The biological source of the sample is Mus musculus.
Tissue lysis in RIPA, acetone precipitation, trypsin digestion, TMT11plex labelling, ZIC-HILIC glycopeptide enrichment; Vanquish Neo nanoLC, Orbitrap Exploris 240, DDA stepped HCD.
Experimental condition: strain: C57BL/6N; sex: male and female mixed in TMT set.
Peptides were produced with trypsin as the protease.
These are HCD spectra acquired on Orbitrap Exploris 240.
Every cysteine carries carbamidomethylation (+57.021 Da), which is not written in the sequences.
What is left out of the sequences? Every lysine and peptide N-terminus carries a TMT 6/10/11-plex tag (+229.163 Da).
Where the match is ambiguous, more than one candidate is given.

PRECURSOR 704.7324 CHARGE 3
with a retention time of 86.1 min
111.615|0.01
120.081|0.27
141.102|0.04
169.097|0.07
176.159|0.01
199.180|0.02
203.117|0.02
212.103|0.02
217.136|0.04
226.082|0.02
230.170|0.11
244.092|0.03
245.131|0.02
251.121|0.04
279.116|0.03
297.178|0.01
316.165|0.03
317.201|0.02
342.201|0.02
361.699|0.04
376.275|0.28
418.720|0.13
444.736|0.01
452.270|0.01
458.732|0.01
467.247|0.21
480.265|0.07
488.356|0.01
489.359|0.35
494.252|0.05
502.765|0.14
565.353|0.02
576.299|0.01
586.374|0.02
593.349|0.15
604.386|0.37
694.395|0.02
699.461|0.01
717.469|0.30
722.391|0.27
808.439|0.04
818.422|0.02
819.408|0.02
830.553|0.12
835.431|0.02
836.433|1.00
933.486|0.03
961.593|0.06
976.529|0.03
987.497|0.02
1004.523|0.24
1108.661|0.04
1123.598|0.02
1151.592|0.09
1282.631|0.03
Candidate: SYLENPAFMLLDLK (99%)
Elemental formula: C93[13C]8H160N18[15N]2O26S
Calculated monoisotopic mass: 2111.1742 Da
Mass error: +0.5 ppm
Explained intensity: 86%
Backbone bonds with an ion: 13 of 13
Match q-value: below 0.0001
From protein: Lipoamide acyltransferase component of branched-chain alpha-keto acid dehydrogenase complex, mitochondrial (Dbt, P53395)
Location: 469-482
Residues the ladder does not order: none
Fragment ions: 120.081 -> imm(F), 141.102 -> int(PA-CO), 169.097 -> int(PA), 212.103 -> int(NP), 217.136 -> int(ML-CO), 226.082 -> int(EN-H2O), 230.170 -> intact tag, 244.092 -> int(EN), 245.131 -> int(ML), 251.121 -> int(FM-CO), 279.116 -> int(FM), 316.165 -> int(PAF), 317.201 -> b1, 342.201 -> int(LLD), 376.275 -> y1, 452.270 -> a2, 480.265 -> b2, 489.359 -> y2, 565.353 -> a3, 586.374 -> y3-H2O, 593.349 -> b3, 604.386 -> y3, 694.395 -> a4, 699.461 -> y4-H2O, 717.469 -> y4, 722.391 -> b4, 808.439 -> a5, 818.422 -> b5-H2O, 819.408 -> b5-NH3, 830.553 -> y5, 836.433 -> b5, 933.486 -> b6, 961.593 -> y6, 976.529 -> a7, 987.497 -> b7-NH3, 1004.523 -> b7, 1108.661 -> y7, 1123.598 -> a8, 1151.592 -> b8, 1282.631 -> b9